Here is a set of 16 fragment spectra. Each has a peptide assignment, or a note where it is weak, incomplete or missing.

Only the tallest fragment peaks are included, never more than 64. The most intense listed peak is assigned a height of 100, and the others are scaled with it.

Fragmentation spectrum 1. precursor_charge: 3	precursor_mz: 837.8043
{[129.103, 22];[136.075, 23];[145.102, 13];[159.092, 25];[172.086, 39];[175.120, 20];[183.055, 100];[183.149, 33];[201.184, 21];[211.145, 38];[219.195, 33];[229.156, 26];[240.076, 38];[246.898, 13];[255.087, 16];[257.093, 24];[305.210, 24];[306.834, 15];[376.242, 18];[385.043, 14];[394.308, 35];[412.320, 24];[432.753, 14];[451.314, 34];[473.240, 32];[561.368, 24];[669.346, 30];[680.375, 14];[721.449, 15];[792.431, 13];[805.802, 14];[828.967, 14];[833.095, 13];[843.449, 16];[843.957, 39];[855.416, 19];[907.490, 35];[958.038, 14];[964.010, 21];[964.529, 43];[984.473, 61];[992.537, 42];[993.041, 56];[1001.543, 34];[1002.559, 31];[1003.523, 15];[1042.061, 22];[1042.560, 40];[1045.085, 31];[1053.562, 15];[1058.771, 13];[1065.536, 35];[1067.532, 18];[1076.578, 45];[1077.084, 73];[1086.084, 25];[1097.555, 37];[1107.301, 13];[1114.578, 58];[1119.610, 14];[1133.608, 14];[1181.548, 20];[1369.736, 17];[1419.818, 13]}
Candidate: (itraq8)-AAQM(ox)GILALMVHEQLGVSLLP (confidence 0.35) / (itraq8)-AAQM(ox)GILALMVHEQLGVSILP (confidence 0.15) / (itraq8)-AAQM(ox)GILALMVHEQLGVSLIP (confidence 0.15) / (itraq8)-AAQMGILALM(ox)VHEQLGVSILP (confidence 0.10)
Peak assignments, assuming the first: 211.145 y_2-H2O, 229.156 y_2, 305.210 whole tag, 843.449 b_13²⁺, 907.490 b_14²⁺, 964.010 b_15²⁺, 992.537 b_16²⁺, 993.041 b_16²⁺ iso1, 1042.061 b_17²⁺, 1042.560 b_17²⁺ iso1, 1076.578 b_18-H2O²⁺, 1077.084 b_18-NH3²⁺, 1133.608 b_19-NH3²⁺, 1419.818 b_11

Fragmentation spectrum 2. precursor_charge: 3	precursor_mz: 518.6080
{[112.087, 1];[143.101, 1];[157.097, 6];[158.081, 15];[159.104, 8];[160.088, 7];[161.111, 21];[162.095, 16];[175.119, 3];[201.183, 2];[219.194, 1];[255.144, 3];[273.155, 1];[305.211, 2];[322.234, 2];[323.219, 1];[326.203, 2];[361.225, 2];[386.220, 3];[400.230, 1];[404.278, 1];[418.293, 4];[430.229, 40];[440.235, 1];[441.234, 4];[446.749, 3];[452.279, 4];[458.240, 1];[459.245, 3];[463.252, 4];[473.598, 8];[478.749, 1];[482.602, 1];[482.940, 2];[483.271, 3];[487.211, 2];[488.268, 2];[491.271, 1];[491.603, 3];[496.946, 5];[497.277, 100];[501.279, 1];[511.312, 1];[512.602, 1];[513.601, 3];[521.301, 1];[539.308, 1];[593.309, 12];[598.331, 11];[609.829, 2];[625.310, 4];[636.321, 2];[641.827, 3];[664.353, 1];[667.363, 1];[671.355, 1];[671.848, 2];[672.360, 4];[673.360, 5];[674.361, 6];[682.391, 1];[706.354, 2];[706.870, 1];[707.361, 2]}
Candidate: (itraq8)-FSM(ox)NRPTAGPR (confidence 0.90)
Explained intensity: 38% | Residues whose order the peaks leave open: M3-R5, A8-G9
Peak assignments: 112.087 immonium R-NH3, 175.119 y_1, 255.144 y_2-NH3, 305.211 whole tag, 400.230 y_4, 452.279 b_1, 478.749 b_5²⁺, 483.271 y_5-H2O, 497.277 prec-CH4SO³⁺, 501.279 y_5, 511.312 a_2, 512.602 prec-H2O³⁺, 521.301 b_2-H2O, 539.308 b_2, 598.331 y_6, 641.827 b_9²⁺

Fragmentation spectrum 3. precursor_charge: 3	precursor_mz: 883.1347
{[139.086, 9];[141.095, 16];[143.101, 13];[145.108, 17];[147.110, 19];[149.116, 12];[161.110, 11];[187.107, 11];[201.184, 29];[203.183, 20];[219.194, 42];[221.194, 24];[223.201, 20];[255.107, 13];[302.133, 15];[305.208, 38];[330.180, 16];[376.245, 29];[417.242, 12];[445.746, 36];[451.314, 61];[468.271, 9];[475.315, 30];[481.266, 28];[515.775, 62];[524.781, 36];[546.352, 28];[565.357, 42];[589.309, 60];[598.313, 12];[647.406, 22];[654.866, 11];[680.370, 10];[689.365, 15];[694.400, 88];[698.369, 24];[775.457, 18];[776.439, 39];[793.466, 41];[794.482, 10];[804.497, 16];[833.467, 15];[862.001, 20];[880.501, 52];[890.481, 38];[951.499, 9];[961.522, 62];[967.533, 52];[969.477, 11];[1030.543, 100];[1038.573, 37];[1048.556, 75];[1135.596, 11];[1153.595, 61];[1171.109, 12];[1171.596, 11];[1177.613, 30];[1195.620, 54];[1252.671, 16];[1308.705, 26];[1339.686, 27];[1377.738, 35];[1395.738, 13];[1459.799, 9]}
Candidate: (itraq8)-AVATEGGASFLSVDASSVENK(itraq8) (confidence 0.99)
Explained intensity: 61% | Residues whose order the peaks leave open: none
Peak assignments: 187.107 internal SV, 302.133 internal ATE, 376.245 b_1, 451.314 y_1, 475.315 b_2, 546.352 b_3, 565.357 y_2, 647.406 b_4, 694.400 y_3, 775.457 y_4-H2O, 776.439 b_5, 793.466 y_4, 833.467 b_6, 880.501 y_5, 890.481 b_7, 961.522 b_8, 967.533 y_6, 1030.543 b_9-H2O, 1038.573 y_7, 1048.556 b_9, 1135.596 y_8-H2O, 1153.595 y_8, 1177.613 b_10-H2O, 1195.620 b_10, 1252.671 y_9, 1308.705 b_11, 1339.686 y_10, 1377.738 b_12-H2O, 1395.738 b_12

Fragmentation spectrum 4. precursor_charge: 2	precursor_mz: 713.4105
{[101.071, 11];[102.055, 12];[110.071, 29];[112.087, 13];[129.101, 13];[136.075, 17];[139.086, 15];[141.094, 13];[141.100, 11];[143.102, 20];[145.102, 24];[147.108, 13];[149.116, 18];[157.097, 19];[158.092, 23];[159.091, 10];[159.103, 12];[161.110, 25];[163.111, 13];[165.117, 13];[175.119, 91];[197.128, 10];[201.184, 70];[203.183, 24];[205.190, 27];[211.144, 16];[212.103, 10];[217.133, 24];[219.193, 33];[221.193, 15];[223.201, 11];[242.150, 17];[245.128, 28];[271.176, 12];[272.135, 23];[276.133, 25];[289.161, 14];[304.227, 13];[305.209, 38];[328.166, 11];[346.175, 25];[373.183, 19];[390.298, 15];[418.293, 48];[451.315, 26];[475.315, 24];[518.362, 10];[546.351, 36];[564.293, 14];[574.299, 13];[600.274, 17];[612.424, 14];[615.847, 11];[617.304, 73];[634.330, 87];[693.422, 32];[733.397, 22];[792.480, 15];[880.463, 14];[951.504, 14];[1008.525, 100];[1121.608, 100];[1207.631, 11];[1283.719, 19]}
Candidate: (itraq8)-IGAFVPFTNR (confidence 0.99)
Explained intensity: 52% | Residues whose order the peaks leave open: P6-T8
Peak assignments: 112.087 immonium R-NH3, 158.092 y_1-NH3, 175.119 y_1, 197.128 internal VP, 217.133 internal PF-CO, 245.128 internal PF, 272.135 y_2-NH3, 276.133 internal GAF, 289.161 y_2, 305.209 whole tag, 328.166 internal PFT-H2O, 346.175 internal PFT, 373.183 y_3-NH3, 390.298 a_1, 418.293 b_1, 475.315 b_2, 518.362 a_3, 546.351 b_3, 617.304 y_5-NH3, 634.330 y_5, 693.422 b_4, 733.397 y_6, 792.480 b_5, 880.463 y_7, 951.504 y_8, 1008.525 y_9

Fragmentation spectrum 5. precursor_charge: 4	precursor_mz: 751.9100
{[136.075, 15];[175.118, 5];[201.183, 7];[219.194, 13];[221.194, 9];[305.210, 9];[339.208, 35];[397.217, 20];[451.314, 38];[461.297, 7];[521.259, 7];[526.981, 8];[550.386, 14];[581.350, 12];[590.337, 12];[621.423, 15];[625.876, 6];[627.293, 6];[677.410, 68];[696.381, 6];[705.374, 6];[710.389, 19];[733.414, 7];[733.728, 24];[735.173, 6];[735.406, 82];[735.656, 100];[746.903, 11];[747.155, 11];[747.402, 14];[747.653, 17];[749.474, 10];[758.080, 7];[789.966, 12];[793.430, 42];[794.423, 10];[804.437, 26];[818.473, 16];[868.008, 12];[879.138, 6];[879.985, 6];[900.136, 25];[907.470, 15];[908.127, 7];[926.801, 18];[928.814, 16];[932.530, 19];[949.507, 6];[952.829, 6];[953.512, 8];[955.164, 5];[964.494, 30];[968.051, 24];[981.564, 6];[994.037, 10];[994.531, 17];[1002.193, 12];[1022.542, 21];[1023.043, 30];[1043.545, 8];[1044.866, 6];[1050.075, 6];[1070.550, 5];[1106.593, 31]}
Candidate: (itraq8)-VDDALK(itraq8)TNLGVEAYNPDGIVHR (confidence 0.99)
Explained intensity: 28% | Residues whose order the peaks leave open: V1-A4, L5-K6, T7-N8, G18-H21
Peak assignments: 136.075 immonium Y, 175.118 y_1, 305.210 whole tag, 397.217 y_7²⁺, 581.350 y_5, 625.876 b_6²⁺, 627.293 y_11-NH3²⁺, 696.381 y_6, 705.374 b_4, 733.414 b_8²⁺, 747.402 prec-H2O⁴⁺, 747.653 prec-NH3⁴⁺, 789.966 b_9²⁺, 793.430 y_7, 818.473 b_10²⁺, 868.008 b_11²⁺, 907.470 y_8, 932.530 b_12²⁺, 968.051 b_13²⁺, 1070.550 y_9, 1106.593 b_15²⁺

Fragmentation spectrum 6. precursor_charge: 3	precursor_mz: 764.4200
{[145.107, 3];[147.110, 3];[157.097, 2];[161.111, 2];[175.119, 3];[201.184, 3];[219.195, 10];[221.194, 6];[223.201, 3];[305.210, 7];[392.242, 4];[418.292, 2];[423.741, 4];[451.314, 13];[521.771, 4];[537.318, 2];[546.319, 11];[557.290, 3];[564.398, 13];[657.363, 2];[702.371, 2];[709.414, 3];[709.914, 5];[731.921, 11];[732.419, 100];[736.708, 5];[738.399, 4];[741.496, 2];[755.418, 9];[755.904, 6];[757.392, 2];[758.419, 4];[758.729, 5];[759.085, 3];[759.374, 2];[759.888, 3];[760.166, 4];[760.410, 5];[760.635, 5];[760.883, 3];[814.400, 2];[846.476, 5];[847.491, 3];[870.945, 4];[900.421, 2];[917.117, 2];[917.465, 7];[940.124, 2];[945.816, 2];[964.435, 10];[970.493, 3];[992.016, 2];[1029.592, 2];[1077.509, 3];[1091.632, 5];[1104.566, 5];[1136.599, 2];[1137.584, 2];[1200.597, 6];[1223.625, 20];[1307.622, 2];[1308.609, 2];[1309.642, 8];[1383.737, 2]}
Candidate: (itraq8)-SSLSSFEASPSGTNALK(itraq8) (confidence 0.90)
Explained intensity: 17% | Residues whose order the peaks leave open: S2-S9, P10-A15
Peak assignments: 305.210 whole tag, 392.242 b_1, 451.314 y_1, 537.318 y_8-H2O²⁺, 546.319 y_8²⁺, 564.398 y_2, 758.729 prec-NH3³⁺, 1091.632 y_8, 1200.597 b_9

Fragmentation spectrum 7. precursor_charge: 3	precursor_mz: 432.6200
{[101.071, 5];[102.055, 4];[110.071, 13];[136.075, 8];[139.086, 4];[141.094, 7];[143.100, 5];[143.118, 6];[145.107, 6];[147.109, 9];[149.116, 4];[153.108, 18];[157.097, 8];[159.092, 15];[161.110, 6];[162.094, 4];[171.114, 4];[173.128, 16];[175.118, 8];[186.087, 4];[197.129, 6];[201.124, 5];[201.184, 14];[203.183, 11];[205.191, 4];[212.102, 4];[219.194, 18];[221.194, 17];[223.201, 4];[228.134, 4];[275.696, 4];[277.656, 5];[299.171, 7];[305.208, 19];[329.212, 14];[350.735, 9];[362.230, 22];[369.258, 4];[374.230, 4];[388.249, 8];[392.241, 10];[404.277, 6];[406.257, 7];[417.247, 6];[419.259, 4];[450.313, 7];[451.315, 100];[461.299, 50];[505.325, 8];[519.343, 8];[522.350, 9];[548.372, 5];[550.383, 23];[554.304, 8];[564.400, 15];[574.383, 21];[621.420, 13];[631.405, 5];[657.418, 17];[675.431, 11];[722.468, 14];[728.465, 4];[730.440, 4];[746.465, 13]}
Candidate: (itraq8)-GVLTAVK(itraq8) (confidence 0.99)
Explained intensity: 44% | Residues whose order the peaks leave open: none
Peak assignments: 275.696 y_2²⁺, 305.208 whole tag, 362.230 b_1, 451.315 y_1, 461.299 b_2, 550.383 y_2, 574.383 b_3, 621.420 y_3, 657.418 b_4-H2O, 675.431 b_4, 722.468 y_4, 746.465 b_5

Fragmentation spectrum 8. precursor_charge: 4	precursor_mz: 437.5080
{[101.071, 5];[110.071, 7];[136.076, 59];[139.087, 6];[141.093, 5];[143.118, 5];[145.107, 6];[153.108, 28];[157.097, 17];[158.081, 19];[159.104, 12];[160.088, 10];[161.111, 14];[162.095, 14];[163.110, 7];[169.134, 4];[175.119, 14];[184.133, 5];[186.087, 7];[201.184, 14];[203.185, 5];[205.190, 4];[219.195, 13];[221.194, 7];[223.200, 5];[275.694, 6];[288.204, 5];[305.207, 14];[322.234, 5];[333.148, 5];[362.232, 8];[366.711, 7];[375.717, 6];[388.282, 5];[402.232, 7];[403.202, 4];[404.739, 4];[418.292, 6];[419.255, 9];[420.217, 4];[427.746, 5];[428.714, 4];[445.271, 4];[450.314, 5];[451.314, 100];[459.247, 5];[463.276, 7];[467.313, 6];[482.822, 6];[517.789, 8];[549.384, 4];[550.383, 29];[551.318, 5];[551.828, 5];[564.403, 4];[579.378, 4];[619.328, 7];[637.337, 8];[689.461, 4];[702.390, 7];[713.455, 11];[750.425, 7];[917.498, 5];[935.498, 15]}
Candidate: (itraq8)-GTSSIANVYVK(itraq8) (confidence 0.99)
Explained intensity: 44% | Residues whose order the peaks leave open: A6-N7
Peak assignments: 136.076 immonium Y, 186.087 internal AN, 275.694 y_2²⁺, 305.207 whole tag, 362.232 b_1, 445.271 b_2-H2O, 451.314 y_1, 463.276 b_2, 550.383 y_2, 619.328 b_4-H2O, 637.337 b_4, 713.455 y_3, 750.425 b_5, 917.498 b_7-H2O, 935.498 b_7

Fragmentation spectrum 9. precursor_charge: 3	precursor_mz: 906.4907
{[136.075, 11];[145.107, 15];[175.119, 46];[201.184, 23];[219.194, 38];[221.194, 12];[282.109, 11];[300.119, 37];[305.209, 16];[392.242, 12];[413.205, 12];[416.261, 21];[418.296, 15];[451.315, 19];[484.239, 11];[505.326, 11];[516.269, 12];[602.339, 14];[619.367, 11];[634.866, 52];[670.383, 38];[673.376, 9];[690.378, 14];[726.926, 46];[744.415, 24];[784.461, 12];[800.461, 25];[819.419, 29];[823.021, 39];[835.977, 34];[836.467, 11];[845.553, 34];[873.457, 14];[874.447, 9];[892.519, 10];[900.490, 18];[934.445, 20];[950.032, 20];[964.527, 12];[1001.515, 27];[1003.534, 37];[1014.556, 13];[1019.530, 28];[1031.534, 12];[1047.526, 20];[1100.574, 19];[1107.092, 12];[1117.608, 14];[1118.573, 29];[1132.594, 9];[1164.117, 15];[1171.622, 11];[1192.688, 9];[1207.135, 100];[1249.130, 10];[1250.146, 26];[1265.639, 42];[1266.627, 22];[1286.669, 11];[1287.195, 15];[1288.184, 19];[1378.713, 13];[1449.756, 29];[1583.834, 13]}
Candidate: (itraq8)-SLSEK(itraq8)DAIFALDELTSVDR (confidence 0.99)
Explained intensity: 41% | Residues whose order the peaks leave open: S3-D6, L14-D18
Peak assignments: 175.119 y_1, 305.209 whole tag, 392.242 b_1, 505.326 b_2, 619.367 internal K(itraq8)DA, 634.866 b_6²⁺, 670.383 b_7²⁺, 690.378 y_6, 726.926 b_8²⁺, 800.461 b_9²⁺, 819.419 y_7, 835.977 b_10²⁺, 892.519 b_11²⁺, 900.490 prec-H2O³⁺, 934.445 y_8, 950.032 b_12²⁺, 1014.556 b_13²⁺, 1047.526 y_9, 1107.092 y_17²⁺, 1118.573 y_10, 1265.639 y_11, 1378.713 y_12, 1449.756 y_13

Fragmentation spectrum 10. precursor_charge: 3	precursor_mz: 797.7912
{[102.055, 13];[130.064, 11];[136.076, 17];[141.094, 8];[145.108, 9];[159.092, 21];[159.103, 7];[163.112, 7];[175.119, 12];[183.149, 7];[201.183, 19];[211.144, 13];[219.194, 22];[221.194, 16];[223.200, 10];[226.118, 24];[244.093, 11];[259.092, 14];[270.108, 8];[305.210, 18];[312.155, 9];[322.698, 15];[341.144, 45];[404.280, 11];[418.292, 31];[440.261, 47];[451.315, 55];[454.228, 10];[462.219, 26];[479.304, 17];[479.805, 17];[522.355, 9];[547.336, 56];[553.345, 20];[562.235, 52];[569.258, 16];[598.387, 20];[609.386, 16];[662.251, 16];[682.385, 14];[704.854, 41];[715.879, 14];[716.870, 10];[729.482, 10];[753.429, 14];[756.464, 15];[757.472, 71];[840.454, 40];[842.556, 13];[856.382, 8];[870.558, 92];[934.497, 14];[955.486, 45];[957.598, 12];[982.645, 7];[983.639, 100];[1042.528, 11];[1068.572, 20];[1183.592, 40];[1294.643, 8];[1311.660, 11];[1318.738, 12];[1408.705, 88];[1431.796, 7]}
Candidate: (itraq8)-IEPLLLPQDLDSAELPAPR (confidence 0.99)
Explained intensity: 62% | Residues whose order the peaks leave open: P3-L4, P16-P18
Peak assignments: 102.055 immonium E, 175.119 y_1, 183.149 internal PL-CO, 211.144 internal PL, 226.118 internal PQ, 244.093 internal QD, 305.210 whole tag, 341.144 internal PQD, 418.292 b_1, 440.261 y_4, 454.228 internal LPQD, 547.336 b_2, 553.345 y_5, 569.258 internal PQDLD, 682.385 y_6, 704.854 y_13²⁺, 729.482 a_4, 753.429 y_7, 757.472 b_4, 840.454 y_8, 870.558 b_5, 955.486 y_9, 983.639 b_6, 1068.572 y_10, 1183.592 y_11, 1294.643 y_12-NH3, 1311.660 y_12, 1408.705 y_13

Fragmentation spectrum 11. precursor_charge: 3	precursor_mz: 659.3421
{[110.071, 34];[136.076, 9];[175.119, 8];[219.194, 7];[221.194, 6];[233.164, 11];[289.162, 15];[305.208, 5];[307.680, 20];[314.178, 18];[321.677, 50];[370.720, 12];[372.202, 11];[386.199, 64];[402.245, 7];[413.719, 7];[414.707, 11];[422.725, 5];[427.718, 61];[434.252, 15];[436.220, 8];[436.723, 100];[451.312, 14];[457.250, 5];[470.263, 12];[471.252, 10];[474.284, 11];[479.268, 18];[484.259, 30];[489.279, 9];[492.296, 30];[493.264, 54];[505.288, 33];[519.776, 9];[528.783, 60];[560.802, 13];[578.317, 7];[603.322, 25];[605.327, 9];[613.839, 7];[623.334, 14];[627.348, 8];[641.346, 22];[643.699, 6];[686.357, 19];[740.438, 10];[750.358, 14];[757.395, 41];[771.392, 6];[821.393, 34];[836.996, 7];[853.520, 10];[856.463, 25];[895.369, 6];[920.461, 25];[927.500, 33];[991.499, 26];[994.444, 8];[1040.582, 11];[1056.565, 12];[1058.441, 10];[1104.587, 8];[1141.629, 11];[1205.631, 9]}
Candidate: (itraq8)-EAHETLAVAM(ox)NSIGGR (confidence 0.99)
Explained intensity: 71% | Residues whose order the peaks leave open: none
Peak assignments: 110.071 immonium H, 175.119 y_1, 289.162 y_3, 321.677 b_3²⁺, 386.199 b_4²⁺, 402.245 y_4, 427.718 b_5-H2O²⁺, 434.252 b_1, 436.723 b_5²⁺, 484.259 b_6-H2O²⁺, 489.279 y_5, 493.264 b_6²⁺, 505.288 b_2, 519.776 b_7-H2O²⁺, 528.783 b_7²⁺, 578.317 b_8²⁺, 603.322 y_6, 613.839 b_9²⁺, 686.357 y_7-CH4SO, 750.358 y_7, 757.395 y_8-CH4SO, 771.392 b_4, 821.393 y_8, 856.463 y_9-CH4SO, 920.461 y_9, 927.500 y_10-CH4SO, 991.499 y_10, 1040.582 y_11-CH4SO, 1056.565 b_7, 1104.587 y_11, 1141.629 y_12-CH4SO, 1205.631 y_12

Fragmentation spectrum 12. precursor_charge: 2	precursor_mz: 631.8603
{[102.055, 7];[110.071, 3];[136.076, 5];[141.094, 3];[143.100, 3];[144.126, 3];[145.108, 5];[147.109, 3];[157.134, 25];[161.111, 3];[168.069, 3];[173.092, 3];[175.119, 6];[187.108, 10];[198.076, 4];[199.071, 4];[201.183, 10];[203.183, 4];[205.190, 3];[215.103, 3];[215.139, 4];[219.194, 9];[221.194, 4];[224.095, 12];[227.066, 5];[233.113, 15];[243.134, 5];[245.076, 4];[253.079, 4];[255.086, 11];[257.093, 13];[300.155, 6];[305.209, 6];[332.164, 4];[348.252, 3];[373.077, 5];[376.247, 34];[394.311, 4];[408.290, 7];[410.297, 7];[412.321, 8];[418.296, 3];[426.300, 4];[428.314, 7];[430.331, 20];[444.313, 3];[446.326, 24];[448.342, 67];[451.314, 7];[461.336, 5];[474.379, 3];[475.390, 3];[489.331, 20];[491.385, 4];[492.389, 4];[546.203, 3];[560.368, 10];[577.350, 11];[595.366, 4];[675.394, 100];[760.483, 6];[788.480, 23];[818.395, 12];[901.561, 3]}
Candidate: (itraq8)-ALADLLEDV (confidence 0.99)
Explained intensity: 38% | Residues whose order the peaks leave open: D8-V9
Peak assignments: 102.055 immonium E, 215.103 y_2-H2O, 233.113 y_2, 300.155 internal LAD, 305.209 whole tag, 348.252 a_1, 376.247 b_1, 461.336 a_2, 489.331 b_2, 560.368 b_3, 675.394 b_4, 760.483 a_5, 788.480 b_5, 901.561 b_6

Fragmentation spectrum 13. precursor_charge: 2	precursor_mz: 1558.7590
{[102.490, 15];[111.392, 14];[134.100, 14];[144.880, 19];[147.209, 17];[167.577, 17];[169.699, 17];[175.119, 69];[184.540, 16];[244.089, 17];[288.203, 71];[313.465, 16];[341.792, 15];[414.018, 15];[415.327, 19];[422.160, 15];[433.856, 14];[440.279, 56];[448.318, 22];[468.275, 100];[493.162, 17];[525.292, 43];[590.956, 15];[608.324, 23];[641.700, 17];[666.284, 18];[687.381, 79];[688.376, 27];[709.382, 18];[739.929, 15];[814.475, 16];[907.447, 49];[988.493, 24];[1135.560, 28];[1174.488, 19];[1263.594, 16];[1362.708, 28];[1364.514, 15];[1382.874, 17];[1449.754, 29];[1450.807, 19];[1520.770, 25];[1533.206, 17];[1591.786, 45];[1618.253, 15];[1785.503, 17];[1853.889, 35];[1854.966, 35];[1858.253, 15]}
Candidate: (itraq8)-YGM(ox)TM(ox)DIDYVAASFVQTAEGVNEIR (confidence 0.90)
Explained intensity: 45% | Residues whose order the peaks leave open: M3-V10, F14-Q16, T17-E19, G20-E23
Peak assignments: 175.119 y_1, 288.203 y_2, 440.279 a_1, 468.275 b_1, 525.292 b_2, 687.381 y_6, 709.382 b_4-CH4SO, 988.493 y_9, 1362.708 y_12, 1449.754 y_13, 1520.770 y_14, 1591.786 y_15

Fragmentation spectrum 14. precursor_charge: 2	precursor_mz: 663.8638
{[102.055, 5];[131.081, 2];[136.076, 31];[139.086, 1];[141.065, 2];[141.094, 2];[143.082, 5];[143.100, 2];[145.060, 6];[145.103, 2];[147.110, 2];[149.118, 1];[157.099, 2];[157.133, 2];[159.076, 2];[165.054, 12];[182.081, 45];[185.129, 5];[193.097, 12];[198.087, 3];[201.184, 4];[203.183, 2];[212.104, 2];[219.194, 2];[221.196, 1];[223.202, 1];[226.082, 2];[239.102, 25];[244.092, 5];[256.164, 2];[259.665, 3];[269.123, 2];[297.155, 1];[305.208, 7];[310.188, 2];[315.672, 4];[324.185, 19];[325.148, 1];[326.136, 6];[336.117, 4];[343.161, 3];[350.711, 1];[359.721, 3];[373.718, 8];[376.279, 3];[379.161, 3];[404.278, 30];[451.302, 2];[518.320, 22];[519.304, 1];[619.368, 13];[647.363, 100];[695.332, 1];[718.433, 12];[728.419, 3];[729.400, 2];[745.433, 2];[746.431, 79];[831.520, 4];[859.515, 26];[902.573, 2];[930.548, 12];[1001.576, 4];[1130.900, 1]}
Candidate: (itraq8)-VNEVLAASGY (confidence 0.99)
Explained intensity: 80% | Residues whose order the peaks leave open: none
Peak assignments: 102.055 immonium E, 131.081 internal AS-CO, 136.076 immonium Y, 141.065 internal AS-H2O, 143.082 internal AA, 145.060 internal SG, 157.133 internal LA-CO, 159.076 internal AS, 182.081 y_1, 185.129 internal LA, 226.082 internal NE-H2O, 239.102 y_2, 244.092 internal NE, 256.164 internal LAA, 325.148 internal NEV-H2O, 326.136 y_3, 343.161 internal NEV, 376.279 a_1, 379.161 y_4-H2O, 404.278 b_1, 518.320 b_2, 619.368 a_3, 647.363 b_3, 718.433 a_4, 728.419 b_4-H2O, 729.400 b_4-NH3, 746.431 b_4, 831.520 a_5, 859.515 b_5, 930.548 b_6, 1001.576 b_7

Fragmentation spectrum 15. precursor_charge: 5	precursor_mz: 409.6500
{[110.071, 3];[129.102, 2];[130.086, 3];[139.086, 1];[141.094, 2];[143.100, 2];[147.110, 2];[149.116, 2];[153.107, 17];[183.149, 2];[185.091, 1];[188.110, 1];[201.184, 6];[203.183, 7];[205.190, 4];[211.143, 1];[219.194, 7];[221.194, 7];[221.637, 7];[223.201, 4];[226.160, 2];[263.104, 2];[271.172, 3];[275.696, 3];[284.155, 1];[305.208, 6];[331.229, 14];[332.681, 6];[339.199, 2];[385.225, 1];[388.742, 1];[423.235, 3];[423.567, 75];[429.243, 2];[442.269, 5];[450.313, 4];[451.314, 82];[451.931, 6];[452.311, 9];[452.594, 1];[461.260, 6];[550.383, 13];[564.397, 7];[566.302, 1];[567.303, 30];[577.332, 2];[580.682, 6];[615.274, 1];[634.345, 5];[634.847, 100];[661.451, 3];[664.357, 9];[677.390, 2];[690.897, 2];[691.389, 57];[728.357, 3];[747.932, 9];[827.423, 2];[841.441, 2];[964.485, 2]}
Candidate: (itraq8)-HVLIRDDDILVK(itraq8) (confidence 0.98)
Explained intensity: 64% | Residues whose order the peaks leave open: L3-D7
Peak assignments: 110.071 immonium H, 221.637 b_1²⁺, 226.160 y_1²⁺, 271.172 b_2²⁺, 275.696 y_2²⁺, 385.225 b_7³⁺, 423.567 b_8³⁺, 442.269 b_1, 451.314 y_1, 461.260 b_9³⁺, 550.383 y_2, 577.332 b_7²⁺, 634.847 b_8²⁺, 691.389 b_9²⁺, 747.932 b_10²⁺

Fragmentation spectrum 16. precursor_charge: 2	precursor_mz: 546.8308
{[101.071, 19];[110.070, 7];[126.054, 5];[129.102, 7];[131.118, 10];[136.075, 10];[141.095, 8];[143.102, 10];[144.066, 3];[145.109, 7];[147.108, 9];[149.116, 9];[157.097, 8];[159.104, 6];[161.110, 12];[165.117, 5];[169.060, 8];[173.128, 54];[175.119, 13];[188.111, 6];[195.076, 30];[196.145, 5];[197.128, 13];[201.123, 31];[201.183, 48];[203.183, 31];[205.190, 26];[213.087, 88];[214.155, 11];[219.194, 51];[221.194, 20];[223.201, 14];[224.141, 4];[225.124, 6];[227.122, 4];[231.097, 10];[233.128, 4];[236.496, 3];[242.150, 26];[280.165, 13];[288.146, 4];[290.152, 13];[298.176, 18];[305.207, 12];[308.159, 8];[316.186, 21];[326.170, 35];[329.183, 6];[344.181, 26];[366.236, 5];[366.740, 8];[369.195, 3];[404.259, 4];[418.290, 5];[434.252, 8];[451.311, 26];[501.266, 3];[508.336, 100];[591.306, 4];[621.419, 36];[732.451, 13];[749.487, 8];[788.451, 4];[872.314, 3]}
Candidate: (ac)-TSLQLGK(itraq8) (confidence 0.99)
Explained intensity: 38% | Residues whose order the peaks leave open: none
Peak assignments: 101.071 immonium Q, 144.066 b_1, 213.087 b_2-H2O, 231.097 b_2, 316.186 a_3, 326.170 b_3-H2O, 329.183 internal SLQ, 344.181 b_3, 451.311 y_1, 508.336 y_2, 621.419 y_3, 732.451 y_4-NH3, 749.487 y_4

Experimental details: organism=Phaeodactylum tricornutum. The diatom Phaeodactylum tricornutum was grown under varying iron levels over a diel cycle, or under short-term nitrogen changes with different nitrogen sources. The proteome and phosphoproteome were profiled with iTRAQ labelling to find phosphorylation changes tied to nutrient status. Digest: trypsin. For these measurements the instrument was LTQ Orbitrap Velos.